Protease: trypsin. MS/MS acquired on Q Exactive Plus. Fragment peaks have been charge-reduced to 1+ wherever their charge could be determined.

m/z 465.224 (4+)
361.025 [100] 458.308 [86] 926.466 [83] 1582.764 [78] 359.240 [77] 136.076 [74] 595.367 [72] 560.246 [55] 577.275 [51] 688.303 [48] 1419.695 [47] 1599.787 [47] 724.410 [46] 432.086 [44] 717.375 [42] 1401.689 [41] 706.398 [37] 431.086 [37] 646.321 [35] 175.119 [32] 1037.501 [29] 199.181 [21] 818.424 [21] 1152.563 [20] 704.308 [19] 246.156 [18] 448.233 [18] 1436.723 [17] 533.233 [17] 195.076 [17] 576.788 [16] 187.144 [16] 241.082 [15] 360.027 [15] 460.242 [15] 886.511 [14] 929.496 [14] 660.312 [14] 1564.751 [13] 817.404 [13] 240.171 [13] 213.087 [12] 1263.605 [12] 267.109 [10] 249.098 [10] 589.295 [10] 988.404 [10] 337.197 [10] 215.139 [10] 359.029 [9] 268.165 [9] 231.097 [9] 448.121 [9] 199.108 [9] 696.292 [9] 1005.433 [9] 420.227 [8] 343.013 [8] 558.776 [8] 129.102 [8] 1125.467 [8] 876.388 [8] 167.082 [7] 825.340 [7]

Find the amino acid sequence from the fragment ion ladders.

The precursor is at m/z 465.224, its charge is 4+, and its neutral mass is 1856.867 Da.

From the C-terminus, the y series, with water plus one proton (19.018) as its origin:
y1 175.119: +156.101 = R
y2 246.156: +71.037 = A
y3 359.240: +113.084 = L/I
y4 458.308: +99.068 = V
y5 595.367: +137.059 = H
y6 724.410: +129.043 = E
y8 926.466: +202.056 = a gap, perhaps D + S
y10 1152.563: +226.097 = a gap, perhaps E + P
y12 1436.723: +284.160 = a gap, perhaps Q + R
y13 1599.787: +163.064 = Y
Last y -> MH+ (whole peptide): 258.09 = maybe E + E

Partial sequence: [258.09]Y[284.160][226.097][202.056]EHVLAR. I and L are not distinguished.

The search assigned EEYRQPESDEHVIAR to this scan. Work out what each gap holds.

EE accounts for the 258.09 gap (calc. 258.085).
RQ accounts for the 284.160 gap (calc. 284.160).
PE accounts for the 226.097 gap (calc. 226.095).
SD accounts for the 202.056 gap (calc. 202.059).
The peptide's calculated mass is 1856.865 Da.

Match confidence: 99%
Fragment assignments: immonium Y at 136.076, y1 at 175.119, a2 at 231.097, b2-H2O at 241.082, y2 at 246.156, internal-EH-H2O at 249.098, internal-EH at 267.109, y3 at 359.240, internal-YRQ at 448.233, y4 at 458.308, b4-H2O at 560.246, y10++ at 576.788, internal-EYRQ at 577.275, y5 at 595.367, b5-H2O at 688.303, y6-H2O at 706.398, y6 at 724.410, y8 at 926.466, y9-H2O at 1037.501, y10 at 1152.563, y11-NH3 at 1263.605, y12-NH3 at 1419.695, y12 at 1436.723, y13-NH3 at 1582.764, y13 at 1599.787